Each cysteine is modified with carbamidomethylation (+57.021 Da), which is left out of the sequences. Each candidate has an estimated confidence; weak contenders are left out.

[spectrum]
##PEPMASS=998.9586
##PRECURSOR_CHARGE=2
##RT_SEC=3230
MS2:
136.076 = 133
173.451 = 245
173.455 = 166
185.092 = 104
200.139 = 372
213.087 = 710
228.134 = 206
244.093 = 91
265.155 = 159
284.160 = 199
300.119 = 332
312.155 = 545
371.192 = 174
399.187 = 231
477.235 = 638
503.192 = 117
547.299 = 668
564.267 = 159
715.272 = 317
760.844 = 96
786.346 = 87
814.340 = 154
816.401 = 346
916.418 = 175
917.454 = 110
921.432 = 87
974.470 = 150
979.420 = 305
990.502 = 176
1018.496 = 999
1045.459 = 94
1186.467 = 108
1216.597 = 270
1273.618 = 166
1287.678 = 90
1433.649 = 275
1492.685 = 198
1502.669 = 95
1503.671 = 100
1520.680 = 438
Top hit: NIYRPGDTTPTGCSPDVF
Est. probability: 99%
Mods: only the fixed ones
Formula: C86H129N23O30S
Protein: Aldehyde oxidoreductase (SMUL_2101, A0AA86AMD8)
Location: 565-582
Residues whose order the peaks leave open: N1-I2, Y3-R4, P5-D7, P10-T11, P15-D16
Peak annotations:
immonium Y: 136.076
internal-SP: 185.092
a(2): 200.139
internal-PD: 213.087
b(2): 228.134
y(2): 265.155
internal-SPD: 300.119
internal-PDV: 312.155
internal-SPDV: 399.187
y(4): 477.235
internal-PTGCS: 503.192
b(4): 547.299
y(5): 564.267
b(14)++: 760.844
b(7): 816.401
b(17)++: 916.418
b(8): 917.454
y(9): 979.420
a(9): 990.502
b(9): 1018.496
b(11): 1216.597
b(12): 1273.618
b(13): 1433.649
a(14): 1492.685
b(14)-H2O: 1502.669
b(14)-H2O isotope: 1503.671
b(14): 1520.680

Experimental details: The study covers Sulfurospirillum multivorans and Sulfurospirillum cavolei NBRC 109482. Protease used: trypsin. Precursors were fragmented using HCD; instrument: Orbitrap Fusion.